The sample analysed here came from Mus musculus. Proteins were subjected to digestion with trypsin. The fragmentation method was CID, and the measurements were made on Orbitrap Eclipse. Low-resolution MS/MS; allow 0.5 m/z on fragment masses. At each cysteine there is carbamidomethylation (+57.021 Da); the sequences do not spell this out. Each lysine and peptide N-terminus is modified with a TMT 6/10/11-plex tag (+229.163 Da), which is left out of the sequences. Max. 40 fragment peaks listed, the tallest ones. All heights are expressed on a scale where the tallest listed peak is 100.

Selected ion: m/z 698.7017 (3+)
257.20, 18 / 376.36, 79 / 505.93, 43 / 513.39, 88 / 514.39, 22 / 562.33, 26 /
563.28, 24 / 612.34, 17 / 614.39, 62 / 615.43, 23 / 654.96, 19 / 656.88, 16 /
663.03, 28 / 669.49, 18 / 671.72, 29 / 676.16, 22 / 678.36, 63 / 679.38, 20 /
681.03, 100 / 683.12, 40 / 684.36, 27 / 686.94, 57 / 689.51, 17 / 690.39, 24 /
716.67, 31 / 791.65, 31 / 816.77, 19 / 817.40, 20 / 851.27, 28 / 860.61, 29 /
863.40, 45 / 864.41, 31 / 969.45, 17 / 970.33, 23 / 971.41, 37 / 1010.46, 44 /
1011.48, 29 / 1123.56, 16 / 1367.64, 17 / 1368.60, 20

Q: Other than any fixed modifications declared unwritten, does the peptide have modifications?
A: No modifications to list.

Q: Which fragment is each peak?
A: y2 at 513.39 | y1 at 376.36 | b4 at 678.36 | y3 at 614.39 | b6 at 863.40 | b7 at 1010.46 | b7 2+ at 505.93 | y6 at 971.41 | b6 isotope at 864.41 | b12 2+ at 791.65 | b7 isotope at 1011.48 | b8 2+ at 562.33 | y3 isotope at 615.43 | y2 isotope at 514.39 | b4 isotope at 679.38 | y2 2+ at 257.20 | b10 at 1367.64 | b8 at 1123.56

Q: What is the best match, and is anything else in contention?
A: GEFDANFIEDLTHK
Certainty: 0.99

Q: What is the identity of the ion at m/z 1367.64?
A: m/z 1367.64 is identified as b10, representing the first 10 residues (GEFDANFIED), charge 1+.

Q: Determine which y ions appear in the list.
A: y1, y2, y3 and y6.

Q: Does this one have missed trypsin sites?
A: Count: 0.

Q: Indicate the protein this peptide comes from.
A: Centrosomal protein CCDC61 (Ccdc61, Q3UJV1), residues 44 to 57.